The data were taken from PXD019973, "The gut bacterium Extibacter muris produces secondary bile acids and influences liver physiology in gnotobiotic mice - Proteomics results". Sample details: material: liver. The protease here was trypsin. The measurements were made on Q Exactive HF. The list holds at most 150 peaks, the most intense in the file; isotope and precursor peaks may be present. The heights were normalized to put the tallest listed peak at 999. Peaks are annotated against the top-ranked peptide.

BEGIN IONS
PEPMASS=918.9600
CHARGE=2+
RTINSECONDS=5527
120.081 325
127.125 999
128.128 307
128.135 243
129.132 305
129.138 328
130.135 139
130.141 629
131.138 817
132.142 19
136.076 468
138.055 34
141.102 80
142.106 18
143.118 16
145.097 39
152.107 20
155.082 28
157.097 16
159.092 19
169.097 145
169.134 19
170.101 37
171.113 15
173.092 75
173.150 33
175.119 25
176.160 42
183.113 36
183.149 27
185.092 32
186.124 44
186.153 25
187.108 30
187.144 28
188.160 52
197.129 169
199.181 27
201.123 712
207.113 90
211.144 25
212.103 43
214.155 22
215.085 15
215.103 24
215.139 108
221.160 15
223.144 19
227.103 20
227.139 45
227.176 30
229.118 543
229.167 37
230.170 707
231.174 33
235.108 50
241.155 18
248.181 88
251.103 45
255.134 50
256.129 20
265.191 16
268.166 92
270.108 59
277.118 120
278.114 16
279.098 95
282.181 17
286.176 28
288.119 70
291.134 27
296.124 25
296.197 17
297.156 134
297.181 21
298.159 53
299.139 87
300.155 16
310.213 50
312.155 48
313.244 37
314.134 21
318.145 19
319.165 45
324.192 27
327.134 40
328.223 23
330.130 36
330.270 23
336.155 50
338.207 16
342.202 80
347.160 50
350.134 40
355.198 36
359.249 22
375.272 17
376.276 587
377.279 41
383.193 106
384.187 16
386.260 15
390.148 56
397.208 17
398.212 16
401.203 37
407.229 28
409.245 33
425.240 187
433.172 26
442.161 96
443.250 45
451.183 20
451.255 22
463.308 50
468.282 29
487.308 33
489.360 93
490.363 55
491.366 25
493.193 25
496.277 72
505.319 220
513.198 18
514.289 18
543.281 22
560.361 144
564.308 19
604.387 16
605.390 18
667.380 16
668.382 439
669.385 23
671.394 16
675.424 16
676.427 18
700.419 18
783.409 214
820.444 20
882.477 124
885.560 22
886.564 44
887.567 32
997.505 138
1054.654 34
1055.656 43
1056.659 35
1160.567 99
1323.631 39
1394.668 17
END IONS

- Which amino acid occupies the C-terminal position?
  It is lysine (K).

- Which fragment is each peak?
  127.125: reporter ion | 131.138: reporter ion | 201.123: a2 | 230.170: cleaved tag | 130.141: reporter ion | 376.276: y1 | 229.118: b2 | 136.076: Y immonium | 668.382: y3 | 129.138: reporter ion | 128.128: reporter ion | 129.132: reporter ion | 128.135: reporter ion | 505.319: y2 | 783.409: y4 | 425.240: b4-H2O | 197.129: LT-H2O internal | 130.135: reporter ion | 997.505: y6 | 882.477: y5 | 215.139: LT internal | 1160.567: y7 | 442.161: YYD internal | 279.098: YD internal | 268.166: LTA-H2O internal | 207.113: AY-CO internal | 299.139: YY-CO internal | 342.202: b3 | 173.092: TA internal | 496.277: b5-H2O | 310.213: LLT-H2O internal | 336.155: TAY internal | 235.108: AY internal | 443.250: b4 | 251.103: YD-CO internal | 377.279: y1 13C | 327.134: YY internal | 145.097: TA-CO internal | 1323.631: y8 | 330.130: DVD internal | 487.308: y2-H2O | 231.174: cleaved tag 13C | 187.108: DV-CO internal | 227.176: LL internal | 155.082: TA-H2O internal | 187.144: LT-CO internal | 286.176: LTA internal | 199.181: LL-CO internal | 324.192: b3-H2O | 493.193: YDVD internal | 215.103: DV internal | 669.385: y3 13C | 328.223: LLT internal | 359.249: y1-NH3 | 318.145: TAY-H2O internal | 132.142: reporter ion 13C | 514.289: b5 | 513.198: AYYD internal | 1394.668: y9

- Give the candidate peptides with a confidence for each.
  {"DLLTAYYDVDYEK[+229.1629]": "confident, 99%"}